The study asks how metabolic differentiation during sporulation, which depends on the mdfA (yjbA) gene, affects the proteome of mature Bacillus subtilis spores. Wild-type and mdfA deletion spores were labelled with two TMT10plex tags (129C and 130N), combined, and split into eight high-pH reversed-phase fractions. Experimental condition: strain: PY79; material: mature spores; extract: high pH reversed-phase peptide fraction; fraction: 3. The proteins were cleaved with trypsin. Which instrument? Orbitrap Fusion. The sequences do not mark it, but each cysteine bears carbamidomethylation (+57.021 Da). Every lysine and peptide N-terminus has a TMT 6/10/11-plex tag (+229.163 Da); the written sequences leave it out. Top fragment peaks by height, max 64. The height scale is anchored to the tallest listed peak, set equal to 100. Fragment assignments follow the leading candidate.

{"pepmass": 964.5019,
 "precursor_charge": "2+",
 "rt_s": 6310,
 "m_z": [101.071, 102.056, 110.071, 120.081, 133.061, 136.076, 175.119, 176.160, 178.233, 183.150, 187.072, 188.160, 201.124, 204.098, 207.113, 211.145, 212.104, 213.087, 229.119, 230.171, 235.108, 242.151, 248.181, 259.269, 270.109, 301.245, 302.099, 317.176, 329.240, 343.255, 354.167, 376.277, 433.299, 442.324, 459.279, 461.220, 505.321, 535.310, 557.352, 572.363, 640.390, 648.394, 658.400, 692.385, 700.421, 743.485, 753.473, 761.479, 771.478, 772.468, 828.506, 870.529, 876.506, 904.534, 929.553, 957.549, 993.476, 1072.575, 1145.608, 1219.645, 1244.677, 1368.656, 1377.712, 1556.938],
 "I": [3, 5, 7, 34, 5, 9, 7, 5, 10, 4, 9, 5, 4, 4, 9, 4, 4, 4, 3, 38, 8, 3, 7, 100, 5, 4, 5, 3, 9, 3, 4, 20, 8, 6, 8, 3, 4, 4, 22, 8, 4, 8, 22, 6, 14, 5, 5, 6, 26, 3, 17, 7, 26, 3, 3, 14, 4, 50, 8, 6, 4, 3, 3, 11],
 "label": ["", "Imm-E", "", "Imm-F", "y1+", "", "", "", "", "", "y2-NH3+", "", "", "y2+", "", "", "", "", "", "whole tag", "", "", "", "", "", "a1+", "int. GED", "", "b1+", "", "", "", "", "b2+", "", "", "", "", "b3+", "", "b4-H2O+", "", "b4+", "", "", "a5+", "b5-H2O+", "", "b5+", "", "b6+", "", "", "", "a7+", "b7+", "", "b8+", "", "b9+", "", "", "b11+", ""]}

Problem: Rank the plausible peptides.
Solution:
  VIDTLGEDFTGLSFAN (0.99)

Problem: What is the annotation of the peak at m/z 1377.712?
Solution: The peak at m/z 1377.712 comes from b11+, that is, the first 11 residues (VIDTLGEDFTG), charge 1+.

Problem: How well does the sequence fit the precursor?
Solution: The computed m/z is 964.4962; the error is therefore +6.0 ppm.

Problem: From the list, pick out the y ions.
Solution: y1 and y2.